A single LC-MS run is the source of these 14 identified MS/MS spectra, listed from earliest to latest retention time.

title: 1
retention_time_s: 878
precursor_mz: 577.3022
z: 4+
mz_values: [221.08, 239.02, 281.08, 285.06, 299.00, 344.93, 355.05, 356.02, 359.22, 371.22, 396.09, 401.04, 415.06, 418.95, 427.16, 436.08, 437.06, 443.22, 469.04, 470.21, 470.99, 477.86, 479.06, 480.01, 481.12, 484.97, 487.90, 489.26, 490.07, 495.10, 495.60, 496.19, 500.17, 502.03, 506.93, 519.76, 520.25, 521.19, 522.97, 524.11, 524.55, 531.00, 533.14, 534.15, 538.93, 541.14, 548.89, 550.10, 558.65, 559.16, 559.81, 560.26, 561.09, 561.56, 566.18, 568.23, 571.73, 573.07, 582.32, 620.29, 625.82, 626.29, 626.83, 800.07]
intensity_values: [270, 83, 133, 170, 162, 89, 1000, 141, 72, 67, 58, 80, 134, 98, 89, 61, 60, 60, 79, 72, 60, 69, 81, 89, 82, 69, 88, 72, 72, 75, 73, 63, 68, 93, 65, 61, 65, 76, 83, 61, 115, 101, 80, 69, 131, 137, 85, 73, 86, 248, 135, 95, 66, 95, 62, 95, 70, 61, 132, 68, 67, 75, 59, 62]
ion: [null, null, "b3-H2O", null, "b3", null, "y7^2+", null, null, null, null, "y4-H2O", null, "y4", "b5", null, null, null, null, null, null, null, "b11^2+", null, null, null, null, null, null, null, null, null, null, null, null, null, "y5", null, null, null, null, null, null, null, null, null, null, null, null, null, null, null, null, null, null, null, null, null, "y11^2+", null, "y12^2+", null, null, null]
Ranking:
1. KLGAGEGGEASVSPEKTSTTSKGK | 0.95
Mods: none
Monoisotopic mass: 2305.1761 Da
Bonds covered: 8 of 23

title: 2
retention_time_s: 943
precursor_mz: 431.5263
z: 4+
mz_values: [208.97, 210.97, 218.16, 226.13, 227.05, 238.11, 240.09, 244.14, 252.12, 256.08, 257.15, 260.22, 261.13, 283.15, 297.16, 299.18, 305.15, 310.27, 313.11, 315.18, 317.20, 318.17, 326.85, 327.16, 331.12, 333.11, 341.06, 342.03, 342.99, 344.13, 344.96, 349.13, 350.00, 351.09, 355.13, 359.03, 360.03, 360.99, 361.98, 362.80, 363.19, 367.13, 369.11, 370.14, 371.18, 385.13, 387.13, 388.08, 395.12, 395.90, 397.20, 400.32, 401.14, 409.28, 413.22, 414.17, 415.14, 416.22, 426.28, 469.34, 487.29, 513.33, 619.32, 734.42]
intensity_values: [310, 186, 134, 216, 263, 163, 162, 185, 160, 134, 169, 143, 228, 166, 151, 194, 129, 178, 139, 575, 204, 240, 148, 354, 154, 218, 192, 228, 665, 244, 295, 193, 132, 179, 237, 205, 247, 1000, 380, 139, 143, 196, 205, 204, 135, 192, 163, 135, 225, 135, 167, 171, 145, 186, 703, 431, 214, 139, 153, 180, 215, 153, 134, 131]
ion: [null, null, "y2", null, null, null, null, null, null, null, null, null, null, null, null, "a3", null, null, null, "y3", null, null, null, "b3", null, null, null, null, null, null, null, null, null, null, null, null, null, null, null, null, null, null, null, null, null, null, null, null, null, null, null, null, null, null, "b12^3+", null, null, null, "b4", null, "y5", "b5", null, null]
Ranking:
1. KVVVSPTKKVAVATPAK | 0.90
Mods: none
Monoisotopic mass: 1722.0767 Da
Bonds covered: 6 of 16

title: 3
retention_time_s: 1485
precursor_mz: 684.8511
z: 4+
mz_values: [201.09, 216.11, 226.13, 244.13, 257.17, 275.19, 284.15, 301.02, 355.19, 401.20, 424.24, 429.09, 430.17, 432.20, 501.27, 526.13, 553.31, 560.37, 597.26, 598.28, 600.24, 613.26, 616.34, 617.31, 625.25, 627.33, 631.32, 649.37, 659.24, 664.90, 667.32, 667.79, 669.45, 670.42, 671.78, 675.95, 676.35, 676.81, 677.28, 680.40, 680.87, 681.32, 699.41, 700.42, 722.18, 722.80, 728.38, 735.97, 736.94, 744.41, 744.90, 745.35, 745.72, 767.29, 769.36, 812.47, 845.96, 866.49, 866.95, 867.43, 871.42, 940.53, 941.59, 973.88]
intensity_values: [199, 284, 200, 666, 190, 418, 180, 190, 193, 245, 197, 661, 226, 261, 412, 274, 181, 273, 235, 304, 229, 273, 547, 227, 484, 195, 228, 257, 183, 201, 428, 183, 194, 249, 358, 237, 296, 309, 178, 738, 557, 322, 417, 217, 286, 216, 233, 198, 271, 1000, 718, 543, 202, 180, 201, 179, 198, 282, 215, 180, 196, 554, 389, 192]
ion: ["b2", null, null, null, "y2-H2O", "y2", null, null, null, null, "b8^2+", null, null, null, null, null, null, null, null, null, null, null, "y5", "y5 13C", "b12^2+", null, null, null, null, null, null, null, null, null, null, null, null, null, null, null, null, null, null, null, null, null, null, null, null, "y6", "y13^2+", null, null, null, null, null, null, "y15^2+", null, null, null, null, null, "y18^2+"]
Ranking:
1. SINEKFAGSAGWEGTESLKKPEDKK | 0.90
Mods: none
Monoisotopic mass: 2735.3766 Da
Bonds covered: 8 of 24

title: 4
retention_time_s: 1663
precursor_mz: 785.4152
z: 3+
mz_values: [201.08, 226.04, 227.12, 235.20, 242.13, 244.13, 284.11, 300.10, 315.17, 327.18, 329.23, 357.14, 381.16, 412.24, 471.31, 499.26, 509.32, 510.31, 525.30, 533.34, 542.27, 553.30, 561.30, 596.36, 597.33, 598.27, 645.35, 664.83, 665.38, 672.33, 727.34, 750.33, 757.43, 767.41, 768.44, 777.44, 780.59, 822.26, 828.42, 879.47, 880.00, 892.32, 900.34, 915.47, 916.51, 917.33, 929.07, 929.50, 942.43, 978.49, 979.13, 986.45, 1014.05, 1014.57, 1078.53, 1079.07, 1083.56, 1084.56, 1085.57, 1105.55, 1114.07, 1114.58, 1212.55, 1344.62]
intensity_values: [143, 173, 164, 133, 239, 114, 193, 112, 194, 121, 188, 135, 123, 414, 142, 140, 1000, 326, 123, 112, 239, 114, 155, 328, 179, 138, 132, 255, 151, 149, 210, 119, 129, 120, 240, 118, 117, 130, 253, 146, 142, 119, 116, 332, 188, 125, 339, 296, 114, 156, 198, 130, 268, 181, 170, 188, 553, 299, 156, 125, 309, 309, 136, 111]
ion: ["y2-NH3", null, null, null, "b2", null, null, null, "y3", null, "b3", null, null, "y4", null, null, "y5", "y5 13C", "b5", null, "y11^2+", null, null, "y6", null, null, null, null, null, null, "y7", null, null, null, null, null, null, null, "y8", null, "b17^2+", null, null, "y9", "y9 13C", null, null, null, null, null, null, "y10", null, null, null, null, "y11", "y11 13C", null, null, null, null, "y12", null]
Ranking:
1. LKSPVLSNTTTEPASTMSPPPAK | 0.98
Mods: none
Monoisotopic mass: 2353.2199 Da
Bonds covered: 13 of 22

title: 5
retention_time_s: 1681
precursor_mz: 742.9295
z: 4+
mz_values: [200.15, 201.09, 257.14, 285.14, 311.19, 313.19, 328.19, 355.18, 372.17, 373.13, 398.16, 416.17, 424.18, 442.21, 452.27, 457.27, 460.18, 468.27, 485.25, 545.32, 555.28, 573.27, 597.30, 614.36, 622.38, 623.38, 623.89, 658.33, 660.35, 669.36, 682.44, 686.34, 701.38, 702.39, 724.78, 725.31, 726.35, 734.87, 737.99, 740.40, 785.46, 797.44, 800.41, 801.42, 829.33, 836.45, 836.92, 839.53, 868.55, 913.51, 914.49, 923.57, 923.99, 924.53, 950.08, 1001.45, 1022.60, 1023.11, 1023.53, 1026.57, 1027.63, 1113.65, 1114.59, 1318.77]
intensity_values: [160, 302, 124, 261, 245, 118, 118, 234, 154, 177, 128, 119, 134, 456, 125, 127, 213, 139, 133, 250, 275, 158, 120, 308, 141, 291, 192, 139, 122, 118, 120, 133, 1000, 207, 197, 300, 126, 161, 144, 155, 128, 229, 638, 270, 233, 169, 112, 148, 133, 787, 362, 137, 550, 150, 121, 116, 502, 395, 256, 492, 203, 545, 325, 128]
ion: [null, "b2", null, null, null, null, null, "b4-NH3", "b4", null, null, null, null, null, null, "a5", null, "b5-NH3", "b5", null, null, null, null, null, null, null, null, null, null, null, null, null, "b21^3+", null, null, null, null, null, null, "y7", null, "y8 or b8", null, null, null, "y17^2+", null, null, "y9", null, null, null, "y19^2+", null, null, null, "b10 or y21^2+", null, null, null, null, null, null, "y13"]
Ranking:
1. SLGNILQAKPTSSPAKGPPQKAGPVAVQVK | 0.90
Mods: none
Monoisotopic mass: 2967.6869 Da
Bonds covered: 8 of 29

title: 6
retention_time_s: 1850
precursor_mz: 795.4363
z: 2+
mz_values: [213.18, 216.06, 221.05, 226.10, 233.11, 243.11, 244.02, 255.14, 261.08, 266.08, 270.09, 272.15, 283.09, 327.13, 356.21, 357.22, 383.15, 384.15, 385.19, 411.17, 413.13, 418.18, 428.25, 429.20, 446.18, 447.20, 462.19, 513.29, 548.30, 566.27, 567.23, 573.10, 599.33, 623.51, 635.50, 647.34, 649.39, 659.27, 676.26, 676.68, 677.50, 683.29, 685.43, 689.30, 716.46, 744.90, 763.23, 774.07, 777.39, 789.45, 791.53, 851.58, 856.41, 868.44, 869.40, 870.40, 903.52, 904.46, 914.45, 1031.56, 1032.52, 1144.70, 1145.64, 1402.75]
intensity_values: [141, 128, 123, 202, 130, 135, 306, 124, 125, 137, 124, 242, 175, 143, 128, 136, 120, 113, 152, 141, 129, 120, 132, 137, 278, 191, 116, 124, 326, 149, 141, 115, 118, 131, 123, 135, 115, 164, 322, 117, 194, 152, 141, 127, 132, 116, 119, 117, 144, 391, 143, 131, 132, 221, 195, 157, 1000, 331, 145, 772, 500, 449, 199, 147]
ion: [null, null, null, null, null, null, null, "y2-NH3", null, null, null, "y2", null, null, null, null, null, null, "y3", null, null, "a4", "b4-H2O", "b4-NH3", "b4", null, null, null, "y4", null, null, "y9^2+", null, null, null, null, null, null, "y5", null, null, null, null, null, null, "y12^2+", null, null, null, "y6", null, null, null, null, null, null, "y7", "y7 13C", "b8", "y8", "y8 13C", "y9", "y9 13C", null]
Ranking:
1. TTNEIKNLQYLPR | 0.99
Mods: none
Monoisotopic mass: 1588.8573 Da
Bonds covered: 9 of 12

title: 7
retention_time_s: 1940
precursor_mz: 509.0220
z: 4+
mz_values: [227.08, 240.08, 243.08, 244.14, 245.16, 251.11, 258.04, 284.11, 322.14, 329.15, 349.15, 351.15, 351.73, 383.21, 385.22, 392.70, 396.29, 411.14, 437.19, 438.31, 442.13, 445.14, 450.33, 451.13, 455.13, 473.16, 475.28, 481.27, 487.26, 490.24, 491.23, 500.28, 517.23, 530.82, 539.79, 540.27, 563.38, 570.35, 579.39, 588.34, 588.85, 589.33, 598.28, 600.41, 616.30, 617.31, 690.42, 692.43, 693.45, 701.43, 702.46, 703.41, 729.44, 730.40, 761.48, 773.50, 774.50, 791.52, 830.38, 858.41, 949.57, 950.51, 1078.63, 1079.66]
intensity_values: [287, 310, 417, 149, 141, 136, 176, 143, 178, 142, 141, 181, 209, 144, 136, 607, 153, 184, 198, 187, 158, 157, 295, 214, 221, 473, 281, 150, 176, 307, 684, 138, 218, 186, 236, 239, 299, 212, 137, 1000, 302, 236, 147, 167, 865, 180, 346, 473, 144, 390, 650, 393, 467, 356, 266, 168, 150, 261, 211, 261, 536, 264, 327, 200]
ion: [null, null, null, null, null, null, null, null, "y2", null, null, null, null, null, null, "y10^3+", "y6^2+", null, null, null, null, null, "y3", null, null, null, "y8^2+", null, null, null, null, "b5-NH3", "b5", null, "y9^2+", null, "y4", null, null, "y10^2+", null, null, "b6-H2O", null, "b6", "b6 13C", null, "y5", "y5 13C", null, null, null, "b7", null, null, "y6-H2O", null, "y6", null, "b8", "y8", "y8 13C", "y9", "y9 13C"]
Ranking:
1. ESRGSVLEPEGTVEIKFR | 0.99
Mods: none
Monoisotopic mass: 2032.0589 Da
Bonds covered: 11 of 17

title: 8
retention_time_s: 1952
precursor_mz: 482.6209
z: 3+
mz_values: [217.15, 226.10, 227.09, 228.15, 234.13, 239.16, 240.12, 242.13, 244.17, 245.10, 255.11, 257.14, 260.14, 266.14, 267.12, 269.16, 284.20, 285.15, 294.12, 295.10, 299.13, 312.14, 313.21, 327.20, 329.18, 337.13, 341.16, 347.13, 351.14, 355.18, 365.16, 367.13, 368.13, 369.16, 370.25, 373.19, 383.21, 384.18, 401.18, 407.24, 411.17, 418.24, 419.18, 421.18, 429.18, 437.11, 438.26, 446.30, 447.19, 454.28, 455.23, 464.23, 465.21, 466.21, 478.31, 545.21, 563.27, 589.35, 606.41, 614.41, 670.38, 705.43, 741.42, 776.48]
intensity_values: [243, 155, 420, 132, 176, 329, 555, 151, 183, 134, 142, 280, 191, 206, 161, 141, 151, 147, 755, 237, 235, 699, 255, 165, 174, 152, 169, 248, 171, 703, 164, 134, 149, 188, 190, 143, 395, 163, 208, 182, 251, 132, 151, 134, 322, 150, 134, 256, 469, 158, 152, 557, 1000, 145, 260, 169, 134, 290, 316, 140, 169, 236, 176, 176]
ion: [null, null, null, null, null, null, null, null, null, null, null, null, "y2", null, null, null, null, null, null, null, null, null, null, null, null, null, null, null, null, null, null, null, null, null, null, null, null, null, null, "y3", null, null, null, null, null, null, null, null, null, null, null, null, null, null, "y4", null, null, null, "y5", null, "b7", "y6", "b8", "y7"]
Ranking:
1. VKGVQSAAVQAFLK | 0.99
Mods: none
Monoisotopic mass: 1444.8402 Da
Bonds covered: 6 of 13

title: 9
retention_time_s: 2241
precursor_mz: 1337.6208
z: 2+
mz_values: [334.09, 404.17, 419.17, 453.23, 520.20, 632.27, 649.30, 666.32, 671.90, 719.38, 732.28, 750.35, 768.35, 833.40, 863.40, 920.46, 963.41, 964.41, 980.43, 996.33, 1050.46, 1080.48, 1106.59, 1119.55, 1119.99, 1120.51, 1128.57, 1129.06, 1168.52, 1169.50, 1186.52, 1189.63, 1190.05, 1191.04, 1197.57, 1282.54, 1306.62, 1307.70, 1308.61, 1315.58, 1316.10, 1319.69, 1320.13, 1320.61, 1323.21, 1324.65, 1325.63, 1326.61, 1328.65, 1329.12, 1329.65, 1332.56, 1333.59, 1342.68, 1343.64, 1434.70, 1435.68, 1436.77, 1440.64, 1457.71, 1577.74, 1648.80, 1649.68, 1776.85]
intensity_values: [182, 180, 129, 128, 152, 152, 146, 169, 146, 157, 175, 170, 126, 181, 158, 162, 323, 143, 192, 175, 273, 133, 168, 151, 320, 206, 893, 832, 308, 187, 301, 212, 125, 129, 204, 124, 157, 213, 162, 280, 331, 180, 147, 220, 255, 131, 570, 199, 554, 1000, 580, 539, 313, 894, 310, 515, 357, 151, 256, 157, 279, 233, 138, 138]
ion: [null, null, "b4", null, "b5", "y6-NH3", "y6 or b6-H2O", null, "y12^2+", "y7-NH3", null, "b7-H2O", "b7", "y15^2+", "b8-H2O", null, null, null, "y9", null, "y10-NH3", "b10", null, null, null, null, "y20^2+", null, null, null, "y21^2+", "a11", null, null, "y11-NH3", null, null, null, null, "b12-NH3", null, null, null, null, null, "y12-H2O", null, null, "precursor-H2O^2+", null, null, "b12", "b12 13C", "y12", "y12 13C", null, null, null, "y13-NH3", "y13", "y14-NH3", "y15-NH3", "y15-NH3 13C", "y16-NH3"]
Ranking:
1. AMTDTFTLQAHDQFSPFSSSSGRR | 0.90
Mods: none
Monoisotopic mass: 2673.2242 Da
Bonds covered: 9 of 23

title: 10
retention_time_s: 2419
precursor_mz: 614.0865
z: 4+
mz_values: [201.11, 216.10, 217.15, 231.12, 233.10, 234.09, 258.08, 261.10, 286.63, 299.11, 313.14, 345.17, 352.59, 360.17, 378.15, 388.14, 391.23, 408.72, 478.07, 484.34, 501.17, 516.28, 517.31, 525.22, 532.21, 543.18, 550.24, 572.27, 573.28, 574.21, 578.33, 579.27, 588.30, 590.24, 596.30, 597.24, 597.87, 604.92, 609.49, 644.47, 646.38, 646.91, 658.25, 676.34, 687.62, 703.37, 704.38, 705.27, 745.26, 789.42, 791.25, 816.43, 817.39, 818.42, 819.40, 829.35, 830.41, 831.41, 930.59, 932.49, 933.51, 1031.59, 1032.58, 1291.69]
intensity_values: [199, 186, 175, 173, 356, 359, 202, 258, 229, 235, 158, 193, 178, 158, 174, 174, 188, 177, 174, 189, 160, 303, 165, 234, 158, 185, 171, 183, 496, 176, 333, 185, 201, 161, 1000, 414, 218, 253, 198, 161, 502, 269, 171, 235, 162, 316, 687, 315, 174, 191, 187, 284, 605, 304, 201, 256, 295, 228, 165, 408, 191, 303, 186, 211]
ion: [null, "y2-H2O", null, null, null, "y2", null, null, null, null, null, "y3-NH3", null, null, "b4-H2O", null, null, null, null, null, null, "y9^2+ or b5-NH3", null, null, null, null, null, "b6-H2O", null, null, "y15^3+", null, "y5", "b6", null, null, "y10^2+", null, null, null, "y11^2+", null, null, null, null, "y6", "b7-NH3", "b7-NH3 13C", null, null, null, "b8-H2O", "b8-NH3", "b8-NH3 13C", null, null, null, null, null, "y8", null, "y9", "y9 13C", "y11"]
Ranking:
1. QGPLHGMLINTPYVTKDLLQSK | 0.90
Mods: none
Monoisotopic mass: 2452.3148 Da
Bonds covered: 9 of 21

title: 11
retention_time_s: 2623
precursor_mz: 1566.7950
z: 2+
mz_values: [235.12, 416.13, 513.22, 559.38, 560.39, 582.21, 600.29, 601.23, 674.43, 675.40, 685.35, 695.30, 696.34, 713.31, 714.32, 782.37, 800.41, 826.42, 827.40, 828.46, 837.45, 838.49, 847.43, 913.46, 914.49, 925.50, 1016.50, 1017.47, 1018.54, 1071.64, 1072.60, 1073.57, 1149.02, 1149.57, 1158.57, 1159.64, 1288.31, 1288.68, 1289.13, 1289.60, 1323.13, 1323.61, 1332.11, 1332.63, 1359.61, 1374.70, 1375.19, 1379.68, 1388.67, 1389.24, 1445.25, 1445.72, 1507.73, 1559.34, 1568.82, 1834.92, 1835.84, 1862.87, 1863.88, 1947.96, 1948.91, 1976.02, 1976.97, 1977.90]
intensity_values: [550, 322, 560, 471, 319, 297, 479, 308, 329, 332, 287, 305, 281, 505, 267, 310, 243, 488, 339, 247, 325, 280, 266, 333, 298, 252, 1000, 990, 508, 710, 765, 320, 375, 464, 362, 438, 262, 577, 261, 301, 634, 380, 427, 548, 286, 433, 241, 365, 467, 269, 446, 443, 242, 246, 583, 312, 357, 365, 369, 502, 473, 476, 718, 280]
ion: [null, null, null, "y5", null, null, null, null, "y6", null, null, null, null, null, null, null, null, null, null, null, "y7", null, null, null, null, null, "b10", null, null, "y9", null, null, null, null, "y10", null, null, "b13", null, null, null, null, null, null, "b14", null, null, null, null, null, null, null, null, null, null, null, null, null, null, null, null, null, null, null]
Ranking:
1. SGEGMGIRLDNASAFQGAVISPHYDSLLVK | 0.90
Mods: none
Monoisotopic mass: 3131.5710 Da
Bonds covered: 8 of 29

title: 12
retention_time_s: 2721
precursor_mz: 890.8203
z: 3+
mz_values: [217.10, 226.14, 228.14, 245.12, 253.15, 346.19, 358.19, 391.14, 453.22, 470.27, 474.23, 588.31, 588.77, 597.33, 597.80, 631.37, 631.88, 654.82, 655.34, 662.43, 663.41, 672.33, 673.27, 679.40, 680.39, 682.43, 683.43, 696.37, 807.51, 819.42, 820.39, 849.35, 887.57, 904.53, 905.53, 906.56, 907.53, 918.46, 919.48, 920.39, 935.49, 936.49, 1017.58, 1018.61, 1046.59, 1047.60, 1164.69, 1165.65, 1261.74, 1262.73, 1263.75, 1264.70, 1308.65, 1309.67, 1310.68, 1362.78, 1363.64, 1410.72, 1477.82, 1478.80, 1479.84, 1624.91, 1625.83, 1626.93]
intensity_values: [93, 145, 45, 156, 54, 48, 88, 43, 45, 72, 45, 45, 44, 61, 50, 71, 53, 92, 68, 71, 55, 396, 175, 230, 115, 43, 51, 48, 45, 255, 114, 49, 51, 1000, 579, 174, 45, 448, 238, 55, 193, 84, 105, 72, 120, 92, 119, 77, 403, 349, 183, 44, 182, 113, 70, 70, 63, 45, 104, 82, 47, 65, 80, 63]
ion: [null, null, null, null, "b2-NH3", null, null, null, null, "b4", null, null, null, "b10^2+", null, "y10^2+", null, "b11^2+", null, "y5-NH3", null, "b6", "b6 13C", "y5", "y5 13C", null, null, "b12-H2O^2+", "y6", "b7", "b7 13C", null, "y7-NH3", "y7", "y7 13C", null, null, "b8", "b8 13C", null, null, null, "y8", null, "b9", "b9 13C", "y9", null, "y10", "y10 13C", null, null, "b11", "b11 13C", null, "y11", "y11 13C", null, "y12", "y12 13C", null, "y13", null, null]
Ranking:
1. LRAESDFVKFDTPFLPKPLFFR | 0.99
Mods: none
Monoisotopic mass: 2669.4370 Da
Bonds covered: 13 of 21

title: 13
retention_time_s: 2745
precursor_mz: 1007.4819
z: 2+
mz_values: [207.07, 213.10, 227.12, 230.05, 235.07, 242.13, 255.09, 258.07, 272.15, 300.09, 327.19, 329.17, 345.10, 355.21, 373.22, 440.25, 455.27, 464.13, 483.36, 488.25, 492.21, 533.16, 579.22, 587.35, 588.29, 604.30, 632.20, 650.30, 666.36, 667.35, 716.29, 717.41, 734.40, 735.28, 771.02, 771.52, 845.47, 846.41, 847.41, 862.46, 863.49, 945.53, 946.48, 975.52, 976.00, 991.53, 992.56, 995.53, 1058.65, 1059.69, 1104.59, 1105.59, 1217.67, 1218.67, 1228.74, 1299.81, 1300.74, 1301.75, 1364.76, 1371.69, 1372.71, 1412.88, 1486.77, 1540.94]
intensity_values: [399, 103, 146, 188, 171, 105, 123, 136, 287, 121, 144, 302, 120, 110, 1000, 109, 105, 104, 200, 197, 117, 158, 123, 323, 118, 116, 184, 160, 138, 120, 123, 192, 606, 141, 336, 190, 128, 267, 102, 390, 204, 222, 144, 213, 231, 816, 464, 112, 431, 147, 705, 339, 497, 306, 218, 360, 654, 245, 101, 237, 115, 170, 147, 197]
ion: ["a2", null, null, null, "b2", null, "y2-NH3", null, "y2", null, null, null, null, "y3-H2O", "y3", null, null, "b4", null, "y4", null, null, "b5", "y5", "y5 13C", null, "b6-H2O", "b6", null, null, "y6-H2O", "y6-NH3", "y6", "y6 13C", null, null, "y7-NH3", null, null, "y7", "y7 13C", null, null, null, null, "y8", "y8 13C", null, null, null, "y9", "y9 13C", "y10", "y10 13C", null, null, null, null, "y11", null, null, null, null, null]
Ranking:
1. SFNDDAM[+15.9949]LIEKFVDTPR | 0.99
Mods: oxidation on M7
Monoisotopic mass: 2012.9513 Da
Bonds covered: 13 of 16

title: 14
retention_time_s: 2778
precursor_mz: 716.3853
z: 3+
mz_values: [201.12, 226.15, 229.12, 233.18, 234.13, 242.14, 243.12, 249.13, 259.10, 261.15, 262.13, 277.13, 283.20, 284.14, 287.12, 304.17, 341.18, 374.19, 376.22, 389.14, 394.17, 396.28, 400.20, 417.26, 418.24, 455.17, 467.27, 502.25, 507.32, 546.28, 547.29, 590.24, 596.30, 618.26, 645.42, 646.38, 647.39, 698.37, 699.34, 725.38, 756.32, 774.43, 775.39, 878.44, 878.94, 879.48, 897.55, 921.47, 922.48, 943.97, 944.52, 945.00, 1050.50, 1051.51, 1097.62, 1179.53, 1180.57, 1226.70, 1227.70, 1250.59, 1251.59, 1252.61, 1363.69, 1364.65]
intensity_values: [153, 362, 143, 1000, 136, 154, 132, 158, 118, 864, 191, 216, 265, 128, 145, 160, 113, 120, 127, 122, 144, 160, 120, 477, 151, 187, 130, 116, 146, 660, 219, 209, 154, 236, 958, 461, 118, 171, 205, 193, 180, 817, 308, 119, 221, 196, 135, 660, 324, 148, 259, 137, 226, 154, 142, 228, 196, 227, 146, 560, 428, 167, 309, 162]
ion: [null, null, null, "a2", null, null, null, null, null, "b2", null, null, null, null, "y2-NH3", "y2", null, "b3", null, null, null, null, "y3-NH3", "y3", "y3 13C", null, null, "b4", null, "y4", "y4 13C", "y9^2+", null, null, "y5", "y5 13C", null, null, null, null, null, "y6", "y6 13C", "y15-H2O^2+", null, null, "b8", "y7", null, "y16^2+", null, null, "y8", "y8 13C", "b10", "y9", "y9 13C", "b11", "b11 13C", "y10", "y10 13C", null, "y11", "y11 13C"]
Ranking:
1. LFLQGPKIAEEFEVELER | 0.99
Mods: none
Monoisotopic mass: 2146.1310 Da
Bonds covered: 13 of 17

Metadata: The sample material stems from Homo sapiens. Experimental condition: strain: HEK293A; material: cells; genotype: co-transfected NTD-RRP1B and CTD-PP1g split TurboID; treatment: biotin labeling; time: 4 h biotin labeling; extract: streptavidin affinity purification, on-bead digestion. Protease for the digest: trypsin. Fragmentation was carried out by HCD, with LTQ Orbitrap as the instrument. Low-resolution MS/MS; allow 0.5 m/z on fragment masses.